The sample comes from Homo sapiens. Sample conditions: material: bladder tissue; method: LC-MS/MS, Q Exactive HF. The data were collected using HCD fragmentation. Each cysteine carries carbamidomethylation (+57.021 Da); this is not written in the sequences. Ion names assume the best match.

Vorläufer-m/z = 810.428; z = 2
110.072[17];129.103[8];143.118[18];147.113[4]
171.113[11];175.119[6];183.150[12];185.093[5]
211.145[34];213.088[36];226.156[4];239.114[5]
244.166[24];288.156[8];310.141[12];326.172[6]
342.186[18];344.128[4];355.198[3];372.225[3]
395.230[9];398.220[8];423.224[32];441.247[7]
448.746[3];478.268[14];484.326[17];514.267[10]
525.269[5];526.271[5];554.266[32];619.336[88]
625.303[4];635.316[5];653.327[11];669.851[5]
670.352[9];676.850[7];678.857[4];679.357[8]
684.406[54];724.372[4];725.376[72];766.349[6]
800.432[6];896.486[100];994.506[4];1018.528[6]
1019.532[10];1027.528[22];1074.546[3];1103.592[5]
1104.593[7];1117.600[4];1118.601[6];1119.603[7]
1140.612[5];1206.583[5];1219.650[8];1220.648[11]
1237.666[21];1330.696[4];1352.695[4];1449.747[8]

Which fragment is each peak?
y1-H2O+ 129.103, a2+ 143.118, y1+ 147.113, b2+ 171.113, internal PL-CO 183.150, internal PS 185.093, internal PL 211.145, internal PD 213.088, y2-H2O+ 226.156, y2+ 244.166, internal PDP 310.141, internal DPL 326.172, internal PLM 342.186, internal MPD 344.128, y3-NH3+ 355.198, y3+ 372.225, internal PDPL 423.224, internal PSKQ 441.247, y8++ 448.746, y9++ 514.267, internal PDPSK 525.269, internal PDPLM 554.266, y11++ 619.336, internal PDPSKQ 653.327, y12++ 676.850, y6+ 684.406, b7+ 724.372, y13++ 725.376, y8+ 896.486, y9+ 1027.528, y10+ 1140.612, y11-H2O+ 1219.650, y11-NH3+ 1220.648, y11+ 1237.666, y12+ 1352.695, y13+ 1449.747

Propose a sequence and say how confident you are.
AVPDPLMPDPSKQPK (prob. 0.99)

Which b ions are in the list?
b2 and b7.

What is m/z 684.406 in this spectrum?
The identity of the m/z 684.406 peak is y6+: the last 6 residues (PSKQPK), charge 1+.